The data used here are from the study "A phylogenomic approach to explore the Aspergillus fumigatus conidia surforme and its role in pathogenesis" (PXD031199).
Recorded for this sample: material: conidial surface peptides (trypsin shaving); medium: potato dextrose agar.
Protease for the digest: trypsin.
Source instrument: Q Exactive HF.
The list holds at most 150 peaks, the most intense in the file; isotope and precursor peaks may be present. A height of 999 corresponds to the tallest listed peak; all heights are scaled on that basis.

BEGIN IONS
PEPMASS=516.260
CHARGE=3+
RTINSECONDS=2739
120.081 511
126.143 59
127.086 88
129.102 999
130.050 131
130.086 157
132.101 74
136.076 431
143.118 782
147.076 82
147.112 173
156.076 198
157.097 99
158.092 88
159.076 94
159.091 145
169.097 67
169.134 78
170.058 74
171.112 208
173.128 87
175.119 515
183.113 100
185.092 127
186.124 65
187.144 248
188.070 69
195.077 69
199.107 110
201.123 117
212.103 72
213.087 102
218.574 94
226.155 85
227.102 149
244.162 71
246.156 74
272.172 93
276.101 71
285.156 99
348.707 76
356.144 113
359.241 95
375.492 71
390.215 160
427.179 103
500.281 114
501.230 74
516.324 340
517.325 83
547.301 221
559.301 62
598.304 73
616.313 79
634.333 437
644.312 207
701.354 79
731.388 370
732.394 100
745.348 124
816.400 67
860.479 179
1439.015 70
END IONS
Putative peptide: KFNPEEAPSGMLAR, 70%; or KFNPEEAPSGMIAR, 30%
Mass alone cannot separate the I and L versions.
Precursor neutral mass: 1545.758 Da
Ions assigned under the best match:
mz,ion
175.119,y1
120.081,immonium F
634.333,y6
731.388,y7
547.301,y5
390.215,b3
745.348,b6
356.144,int. PEE
427.179,int. PEEA
732.394,y7 isotope
359.241,y3
158.092,y1-NH3
616.313,b5
246.156,y2
598.304,b5-H2O
276.101,int. SGM
816.400,b7